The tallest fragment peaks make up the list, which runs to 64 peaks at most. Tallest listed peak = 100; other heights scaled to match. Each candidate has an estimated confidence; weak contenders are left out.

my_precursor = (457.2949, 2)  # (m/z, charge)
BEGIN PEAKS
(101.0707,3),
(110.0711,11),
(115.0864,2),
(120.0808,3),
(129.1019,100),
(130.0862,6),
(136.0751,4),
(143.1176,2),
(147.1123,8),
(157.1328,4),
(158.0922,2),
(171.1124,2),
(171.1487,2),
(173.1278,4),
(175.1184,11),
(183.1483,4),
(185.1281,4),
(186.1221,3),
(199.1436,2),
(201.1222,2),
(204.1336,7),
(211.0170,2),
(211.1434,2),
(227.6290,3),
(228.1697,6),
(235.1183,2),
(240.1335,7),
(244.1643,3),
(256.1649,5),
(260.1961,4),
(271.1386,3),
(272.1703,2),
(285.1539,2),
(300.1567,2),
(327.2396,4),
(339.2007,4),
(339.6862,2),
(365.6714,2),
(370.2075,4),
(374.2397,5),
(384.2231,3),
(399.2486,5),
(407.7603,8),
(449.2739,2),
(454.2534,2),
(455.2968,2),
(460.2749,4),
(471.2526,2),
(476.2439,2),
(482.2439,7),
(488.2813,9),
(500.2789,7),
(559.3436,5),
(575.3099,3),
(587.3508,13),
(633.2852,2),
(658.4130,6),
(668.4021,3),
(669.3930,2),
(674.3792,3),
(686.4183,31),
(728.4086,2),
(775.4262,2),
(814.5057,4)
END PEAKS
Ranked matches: {"VKVVNGLGK": "99%"}
Molecular formula: C41H76N12O11
Mass error: -0.4 ppm
Bonds covered: 7 of 8
Order not fixed by the main ion series: G6-L7
Peak assignments: y1 147.1123, y2 204.1336, y4 374.2397, y5 488.2813, y6 587.3508, y7 686.4183, y8 814.5057, y8²⁺ 407.7603, b2 228.1697, b3 327.2396, y1-H2O 129.1019, y1-NH3 130.0862, y2-H2O 186.1221, y5-NH3 471.2526, y7-NH3 669.3930, y8-NH3²⁺ 399.2486, b2-NH3 211.1434, int. VNG 271.1386, int. NGL 285.1539, int. VVNG 370.2075, int. VNGL 384.2231
Looks chimeric with: RTSHITVVVSDR, 3+, precursor 457.26. Ions: y1 175.1184, y4 476.2439, b4 482.2439, y5 575.3099, y6 674.3792, y7 775.4262

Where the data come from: Protease for the digest: trypsin. Spectrometer: Q Exactive HF.